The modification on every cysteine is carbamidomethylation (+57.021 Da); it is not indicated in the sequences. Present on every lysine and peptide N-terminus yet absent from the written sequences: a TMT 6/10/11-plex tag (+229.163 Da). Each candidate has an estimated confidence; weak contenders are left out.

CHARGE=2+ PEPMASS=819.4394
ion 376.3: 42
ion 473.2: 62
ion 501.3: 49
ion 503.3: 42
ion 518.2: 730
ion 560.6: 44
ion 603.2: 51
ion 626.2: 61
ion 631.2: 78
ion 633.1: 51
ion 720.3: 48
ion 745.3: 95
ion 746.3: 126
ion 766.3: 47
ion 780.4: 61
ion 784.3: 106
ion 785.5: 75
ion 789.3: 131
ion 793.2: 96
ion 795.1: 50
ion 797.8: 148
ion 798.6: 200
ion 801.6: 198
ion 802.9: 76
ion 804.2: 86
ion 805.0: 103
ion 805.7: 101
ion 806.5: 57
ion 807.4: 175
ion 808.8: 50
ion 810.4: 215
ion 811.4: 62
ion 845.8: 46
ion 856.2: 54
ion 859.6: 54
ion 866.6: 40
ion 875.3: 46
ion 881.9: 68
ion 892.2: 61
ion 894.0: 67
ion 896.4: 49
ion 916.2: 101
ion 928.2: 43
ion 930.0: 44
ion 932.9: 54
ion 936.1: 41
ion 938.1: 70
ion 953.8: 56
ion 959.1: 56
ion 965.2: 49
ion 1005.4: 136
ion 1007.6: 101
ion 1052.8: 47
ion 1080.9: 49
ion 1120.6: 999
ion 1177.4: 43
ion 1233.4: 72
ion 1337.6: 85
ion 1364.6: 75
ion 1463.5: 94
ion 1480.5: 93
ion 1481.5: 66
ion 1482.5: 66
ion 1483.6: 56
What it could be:
1) ACGLNFIDLMVR [0.99]
PTMs: only the fixed ones
Precursor mass error: +0.6 ppm
Intensity explained: 41%
Source protein: Synaptic vesicle membrane protein VAT-1 homolog-like (Vat1l, Q80TB8)
Location: 75-86
Measured neutral mass: 1636.864 Da
Order taken from the database: C2-G3, D8-M10, V11-R12
Ions assigned: 633.1 = y5; 746.3 = y6; 1007.6 = y8; 1120.6 = y9; 1337.6 = y11; 631.2 = b4; 745.3 = b5; 1005.4 = b7; 1364.6 = b10; 518.2 = b3 or y4; 810.4 = precursor-H2O^2+

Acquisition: The material is from Mus musculus. Protein cleavage by trypsin. Fragmentation technique: CID. Fragment tolerance: 0.5 m/z.